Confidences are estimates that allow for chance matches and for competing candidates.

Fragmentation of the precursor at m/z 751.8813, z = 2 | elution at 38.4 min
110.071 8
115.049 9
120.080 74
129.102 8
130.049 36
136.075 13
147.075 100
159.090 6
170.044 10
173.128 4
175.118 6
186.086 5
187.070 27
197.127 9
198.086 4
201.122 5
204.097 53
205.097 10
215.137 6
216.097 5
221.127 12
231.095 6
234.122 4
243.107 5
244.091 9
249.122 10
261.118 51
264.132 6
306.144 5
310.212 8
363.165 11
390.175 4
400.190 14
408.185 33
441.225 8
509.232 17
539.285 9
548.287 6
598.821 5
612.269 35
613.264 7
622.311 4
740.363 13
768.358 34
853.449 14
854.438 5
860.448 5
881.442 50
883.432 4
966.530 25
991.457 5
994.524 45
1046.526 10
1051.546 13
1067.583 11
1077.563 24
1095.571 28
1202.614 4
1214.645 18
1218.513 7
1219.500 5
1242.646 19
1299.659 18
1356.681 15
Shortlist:
1. NERPDGVLLTFGGQ: firm
Modifications: none; Molecular formula: C65H103N19O22; Monoisotopic mass: 1501.7525 Da; Error: -3.0 ppm; Intensity explained: 85%; Backbone bonds with an ion: 10 of 13; Taxon: Homo sapiens; Precursor neutral mass: 1501.748 Da; Termini: one end was not made by the enzyme
What each peak is:
ion	m/z
y1	147.08
y2	204.10
y3	261.12
y4	408.19
y5	509.23
y6	622.31
b2	244.09
b3	400.19
b5	612.27
b7	768.36
b8	881.44
b8 2+	441.23
b9	994.52
b10	1095.57
b10 2+	548.29
b11	1242.65
b12	1299.66
b13	1356.68
y1-NH3	130.05
y2-H2O	186.09
y2-NH3	187.07
y3-H2O	243.11
y4-H2O	390.18
b10-H2O	1077.56
b10-H2O 2+	539.29
a2	216.10
a7	740.36
a8	853.45
a9	966.53
a10	1067.58
a11	1214.65
internal-GG	115.05
internal-LT-H2O	197.13
internal-FG	205.10
internal-LT	215.14
internal-TF-CO	221.13
internal-TF	249.12
internal-TFG	306.14
internal-TFGG	363.17
immonium F	120.08

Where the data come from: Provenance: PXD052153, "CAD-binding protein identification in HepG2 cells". The sample material stems from Homo sapiens. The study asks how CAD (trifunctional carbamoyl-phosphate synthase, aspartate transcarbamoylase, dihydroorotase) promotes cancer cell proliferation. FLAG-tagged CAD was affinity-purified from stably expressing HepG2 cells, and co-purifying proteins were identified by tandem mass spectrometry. Recorded for this sample: strain: HepG2; material: cell lysate; genotype: stable expression of FLAG-tagged CAD; treatment: pull-down with bait FLAG-CAD; extract: anti-FLAG M2 affinity purification, on-bead tryptic digest. The enzyme used for digestion was trypsin. Spectra were acquired by HCD fragmentation; the instrument was Q Exactive.